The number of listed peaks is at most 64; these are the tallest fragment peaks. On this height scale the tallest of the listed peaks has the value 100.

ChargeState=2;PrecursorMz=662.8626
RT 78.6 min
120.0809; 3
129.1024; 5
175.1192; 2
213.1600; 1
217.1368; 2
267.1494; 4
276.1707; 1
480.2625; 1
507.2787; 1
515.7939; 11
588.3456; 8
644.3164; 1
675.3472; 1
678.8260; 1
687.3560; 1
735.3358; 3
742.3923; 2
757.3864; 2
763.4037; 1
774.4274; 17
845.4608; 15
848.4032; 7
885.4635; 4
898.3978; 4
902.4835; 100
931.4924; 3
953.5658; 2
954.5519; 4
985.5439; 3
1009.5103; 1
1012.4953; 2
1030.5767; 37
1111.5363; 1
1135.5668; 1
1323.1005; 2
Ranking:
1. FFKGAWSNVLR (prob. 99%)
Elemental formula: C64H93N17O14 | Theoretical neutral mass: 1323.7088 Da | Intensity explained: 81% | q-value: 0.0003 | Measured neutral mass: 1323.711 Da | Peptide ends: one end was not made by the enzyme
Matched peaks:
mz,ion
902.4835,y8
1030.5767,y9
774.4274,y6
845.4608,y7
515.7939,y9^2
588.3456,y5
267.1494,a2
885.4635,y8-NH3
120.0809,imm F
175.1192,y1
480.2625,b4
507.2787,y9-NH3^2
276.1707,internal-FK
213.1600,internal-VL

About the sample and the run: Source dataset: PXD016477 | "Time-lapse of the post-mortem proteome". Material from Mus musculus was analysed. Recorded for this sample: strain: CBB6F1; material: mandible (dentary); genotype: wild type; treatment: post-mortem at 21 °C; time: 24 h post-mortem. Peptides were produced with trypsin as the protease. Instrument: Q Exactive.